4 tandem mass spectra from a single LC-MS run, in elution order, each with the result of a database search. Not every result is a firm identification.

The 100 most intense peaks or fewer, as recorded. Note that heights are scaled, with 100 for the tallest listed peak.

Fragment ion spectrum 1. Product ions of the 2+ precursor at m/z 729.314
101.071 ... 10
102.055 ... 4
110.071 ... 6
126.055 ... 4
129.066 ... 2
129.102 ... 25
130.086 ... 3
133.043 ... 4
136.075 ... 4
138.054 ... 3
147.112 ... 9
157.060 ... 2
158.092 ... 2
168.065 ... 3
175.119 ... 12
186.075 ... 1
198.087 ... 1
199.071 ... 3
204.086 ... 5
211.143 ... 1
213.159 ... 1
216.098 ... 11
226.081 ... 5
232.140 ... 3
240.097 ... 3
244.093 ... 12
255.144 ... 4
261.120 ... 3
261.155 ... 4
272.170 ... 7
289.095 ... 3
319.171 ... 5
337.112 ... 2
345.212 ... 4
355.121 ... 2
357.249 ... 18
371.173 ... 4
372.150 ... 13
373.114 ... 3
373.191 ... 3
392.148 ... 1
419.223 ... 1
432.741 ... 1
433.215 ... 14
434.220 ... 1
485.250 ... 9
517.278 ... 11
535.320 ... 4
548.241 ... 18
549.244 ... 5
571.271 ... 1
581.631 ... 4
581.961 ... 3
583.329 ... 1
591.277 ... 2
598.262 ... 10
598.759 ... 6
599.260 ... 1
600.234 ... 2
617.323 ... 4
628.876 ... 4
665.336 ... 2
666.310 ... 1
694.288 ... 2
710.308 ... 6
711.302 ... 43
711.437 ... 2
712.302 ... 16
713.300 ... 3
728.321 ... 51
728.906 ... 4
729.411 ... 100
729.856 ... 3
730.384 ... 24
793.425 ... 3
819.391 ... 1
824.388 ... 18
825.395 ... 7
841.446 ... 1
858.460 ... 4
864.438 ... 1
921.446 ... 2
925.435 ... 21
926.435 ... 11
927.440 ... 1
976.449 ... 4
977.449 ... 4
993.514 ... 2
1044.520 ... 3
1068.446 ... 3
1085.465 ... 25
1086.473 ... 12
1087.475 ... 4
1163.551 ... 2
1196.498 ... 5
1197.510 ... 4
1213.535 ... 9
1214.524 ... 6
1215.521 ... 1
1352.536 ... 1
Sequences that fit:
1. NEQC(+57.02)TLYDNSGR as its M+1 isotope: 99%
Molecular formula: C57H89N19O24S
From protein: Microtubule-actin cross-linking factor 1 (A0A7M7Q4I4)
Protein's organism: Nasonia vitripennis
Ion assignments: 101.071 -> immonium Q; 102.055 -> immonium E; 133.043 -> immonium C(cam); 136.075 -> immonium Y; 158.092 -> y1-NH3; 175.119 -> y1; 216.098 -> a2; 226.081 -> b2-H2O; 232.140 -> y2; 244.093 -> b2; 289.095 -> int QC(+57.02); 319.171 -> y3; 355.121 -> b3-NH3; 372.150 -> b3; 433.215 -> y4; 434.220 -> y4 13C; 548.241 -> y5; 549.244 -> y5 13C; 598.262 -> y10-H2O(2+); 598.759 -> y10-H2O(2+) 13C; 599.260 -> y10-H2O(2+) 13C2; 711.302 -> y6; 712.302 -> y6 13C; 713.300 -> y6 13C2; 824.388 -> y7; 825.395 -> y7 13C; 925.435 -> y8; 926.435 -> y8 13C; 927.440 -> y8 13C2; 1068.446 -> y9-NH3; 1085.465 -> y9; 1086.473 -> y9 13C; 1087.475 -> y9 13C2; 1196.498 -> y10-NH3; 1197.510 -> y10-NH3 13C

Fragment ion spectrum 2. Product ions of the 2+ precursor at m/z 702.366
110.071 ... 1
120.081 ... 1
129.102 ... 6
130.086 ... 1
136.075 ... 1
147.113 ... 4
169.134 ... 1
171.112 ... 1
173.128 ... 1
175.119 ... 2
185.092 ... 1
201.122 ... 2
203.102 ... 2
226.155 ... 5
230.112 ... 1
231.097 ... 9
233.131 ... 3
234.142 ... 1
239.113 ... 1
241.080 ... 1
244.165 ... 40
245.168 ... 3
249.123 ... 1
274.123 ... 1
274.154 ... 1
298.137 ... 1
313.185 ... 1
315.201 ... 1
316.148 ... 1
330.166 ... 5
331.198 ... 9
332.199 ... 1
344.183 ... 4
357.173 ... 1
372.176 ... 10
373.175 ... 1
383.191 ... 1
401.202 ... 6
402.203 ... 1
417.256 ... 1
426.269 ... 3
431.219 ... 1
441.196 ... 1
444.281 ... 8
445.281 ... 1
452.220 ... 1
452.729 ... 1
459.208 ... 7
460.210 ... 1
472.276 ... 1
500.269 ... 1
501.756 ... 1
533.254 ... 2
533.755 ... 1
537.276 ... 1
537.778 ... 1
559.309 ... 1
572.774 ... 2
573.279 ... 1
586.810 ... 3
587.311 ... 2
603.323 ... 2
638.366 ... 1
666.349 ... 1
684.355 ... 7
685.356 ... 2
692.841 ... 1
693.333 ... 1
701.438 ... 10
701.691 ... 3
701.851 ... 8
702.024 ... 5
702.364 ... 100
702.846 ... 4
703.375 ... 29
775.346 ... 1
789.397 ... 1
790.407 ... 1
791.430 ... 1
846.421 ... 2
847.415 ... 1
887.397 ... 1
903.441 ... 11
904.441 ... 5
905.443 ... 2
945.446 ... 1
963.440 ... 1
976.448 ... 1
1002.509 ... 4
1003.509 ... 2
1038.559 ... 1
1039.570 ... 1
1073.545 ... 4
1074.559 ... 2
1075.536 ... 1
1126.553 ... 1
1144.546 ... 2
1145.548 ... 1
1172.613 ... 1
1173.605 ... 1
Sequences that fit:
1. TEVAVGGWGEGGRK as its M+1 isotope: 90%
Molecular formula: C60H95N19O20
From protein: chitinase (100117528, A0A7M7H4J2)
Protein's organism: Nasonia vitripennis
Ion assignments: 129.102 -> y1-H2O; 130.086 -> y1-NH3; 147.113 -> y1; 203.102 -> a2; 231.097 -> b2; 330.166 -> b3; 383.191 -> b4-H2O; 401.202 -> b4; 402.203 -> b4 13C; 417.256 -> y4; 452.220 -> y9(2+); 472.276 -> a5; 500.269 -> b5; 501.756 -> y10(2+); 537.276 -> y11(2+); 537.778 -> y11(2+) 13C; 586.810 -> y12(2+); 587.311 -> y12(2+) 13C; 603.323 -> y6; 701.851 -> p(2+); 789.397 -> y7; 790.407 -> y7 13C; 846.421 -> y8; 903.441 -> y9; 904.441 -> y9 13C; 905.443 -> y9 13C2; 1002.509 -> y10; 1003.509 -> y10 13C; 1073.545 -> y11; 1172.613 -> y12

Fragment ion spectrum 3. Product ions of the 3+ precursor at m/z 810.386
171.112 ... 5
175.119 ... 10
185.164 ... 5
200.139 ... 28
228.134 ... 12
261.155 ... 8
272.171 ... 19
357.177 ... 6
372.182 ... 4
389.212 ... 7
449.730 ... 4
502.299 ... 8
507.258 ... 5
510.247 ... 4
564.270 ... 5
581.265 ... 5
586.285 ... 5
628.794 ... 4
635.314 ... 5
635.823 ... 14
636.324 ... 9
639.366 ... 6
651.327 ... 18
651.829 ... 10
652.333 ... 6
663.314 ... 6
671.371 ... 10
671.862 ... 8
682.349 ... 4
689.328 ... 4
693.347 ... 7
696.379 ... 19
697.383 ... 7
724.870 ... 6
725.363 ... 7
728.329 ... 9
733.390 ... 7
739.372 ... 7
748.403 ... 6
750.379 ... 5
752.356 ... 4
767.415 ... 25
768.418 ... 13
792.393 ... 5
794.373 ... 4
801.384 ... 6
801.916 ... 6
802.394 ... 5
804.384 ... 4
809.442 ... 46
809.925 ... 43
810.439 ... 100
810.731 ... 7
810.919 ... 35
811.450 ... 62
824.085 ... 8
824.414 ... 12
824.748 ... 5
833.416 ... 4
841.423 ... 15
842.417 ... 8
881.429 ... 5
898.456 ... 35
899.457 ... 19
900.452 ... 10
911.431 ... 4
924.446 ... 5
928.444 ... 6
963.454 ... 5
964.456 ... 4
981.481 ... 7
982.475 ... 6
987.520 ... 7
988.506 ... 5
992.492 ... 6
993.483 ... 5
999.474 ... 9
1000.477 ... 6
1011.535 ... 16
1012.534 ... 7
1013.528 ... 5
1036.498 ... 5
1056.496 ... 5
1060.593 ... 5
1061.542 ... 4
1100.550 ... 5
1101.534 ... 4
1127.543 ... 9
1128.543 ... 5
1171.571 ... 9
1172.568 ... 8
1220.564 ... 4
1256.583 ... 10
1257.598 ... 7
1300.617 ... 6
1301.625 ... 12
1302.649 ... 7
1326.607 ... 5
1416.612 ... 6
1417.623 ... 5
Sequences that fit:
1. NIESHFLSAQEC(+57.02)IMAGHIQNK as its M+2 isotope: 98%
Molecular formula: C103H163N31O33S2
Ion assignments: 200.139 -> a2; 228.134 -> b2; 261.155 -> y2; 357.177 -> b3; 372.182 -> y3-NH3; 389.212 -> y3; 449.730 -> y8(2+); 502.299 -> y4; 564.270 -> b10(2+); 581.265 -> b5; 586.285 -> y10(2+); 628.794 -> b11(2+); 639.366 -> y5; 696.379 -> y6; 697.383 -> y6 13C; 728.329 -> b6; 750.379 -> y7-NH3; 767.415 -> y7; 768.418 -> y7 13C; 841.423 -> b7; 881.429 -> y8-NH3; 898.456 -> y8; 899.457 -> y8 13C; 900.452 -> a8; 911.431 -> b8-NH3; 928.444 -> b8; 963.454 -> b17(2+); 981.481 -> b9-H2O; 992.492 -> y17(2+); 999.474 -> b9; 1000.477 -> b9 13C; 1011.535 -> y9; 1012.534 -> y9 13C; 1127.543 -> b10; 1128.543 -> b10 13C; 1171.571 -> y10; 1172.568 -> y10 13C; 1256.583 -> b11; 1300.617 -> y11; 1301.625 -> y11 13C; 1416.612 -> b12; 1417.623 -> b12 13C

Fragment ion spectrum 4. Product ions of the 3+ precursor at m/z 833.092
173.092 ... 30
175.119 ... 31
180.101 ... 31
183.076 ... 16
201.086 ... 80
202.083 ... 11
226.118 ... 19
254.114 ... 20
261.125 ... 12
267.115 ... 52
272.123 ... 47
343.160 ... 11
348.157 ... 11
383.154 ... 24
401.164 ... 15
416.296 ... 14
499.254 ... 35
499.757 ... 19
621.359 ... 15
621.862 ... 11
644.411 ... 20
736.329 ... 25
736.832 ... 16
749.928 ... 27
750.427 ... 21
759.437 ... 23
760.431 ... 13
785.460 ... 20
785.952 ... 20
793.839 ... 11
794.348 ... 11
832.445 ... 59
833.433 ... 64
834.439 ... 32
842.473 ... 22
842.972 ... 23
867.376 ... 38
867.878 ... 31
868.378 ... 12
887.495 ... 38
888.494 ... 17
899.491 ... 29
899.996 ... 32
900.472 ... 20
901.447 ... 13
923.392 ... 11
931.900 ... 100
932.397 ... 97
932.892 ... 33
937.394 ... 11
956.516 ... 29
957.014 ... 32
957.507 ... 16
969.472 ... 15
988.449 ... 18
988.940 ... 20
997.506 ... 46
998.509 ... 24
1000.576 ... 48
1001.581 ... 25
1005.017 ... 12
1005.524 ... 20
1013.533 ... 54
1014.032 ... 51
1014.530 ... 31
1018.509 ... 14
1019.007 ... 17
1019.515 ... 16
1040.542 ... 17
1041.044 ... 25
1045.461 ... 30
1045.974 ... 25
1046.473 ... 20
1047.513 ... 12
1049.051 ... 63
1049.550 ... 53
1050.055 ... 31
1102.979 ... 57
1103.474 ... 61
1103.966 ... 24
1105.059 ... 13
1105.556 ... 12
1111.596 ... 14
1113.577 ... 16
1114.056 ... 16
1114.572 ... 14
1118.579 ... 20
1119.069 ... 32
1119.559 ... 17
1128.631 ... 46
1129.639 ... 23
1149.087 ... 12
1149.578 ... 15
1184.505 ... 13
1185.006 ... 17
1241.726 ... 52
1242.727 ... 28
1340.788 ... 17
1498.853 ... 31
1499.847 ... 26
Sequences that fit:
1. LM(+15.99)SLVNNTTHLIHQEEMLASAK as its M+1 isotope: 45%
Ion assignments: 180.101 -> y4-NH3(2+); 261.125 -> b2; 348.157 -> b3; 1018.509 -> y18(2+); 1019.007 -> y18(2+) 13C; 1019.515 -> y18(2+) 13C2

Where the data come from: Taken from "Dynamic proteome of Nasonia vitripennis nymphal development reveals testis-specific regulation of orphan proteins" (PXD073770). Source species: Nasonia vitripennis. Digestion protease: trypsin. The experiment used Q Exactive HF as its mass spectrometer.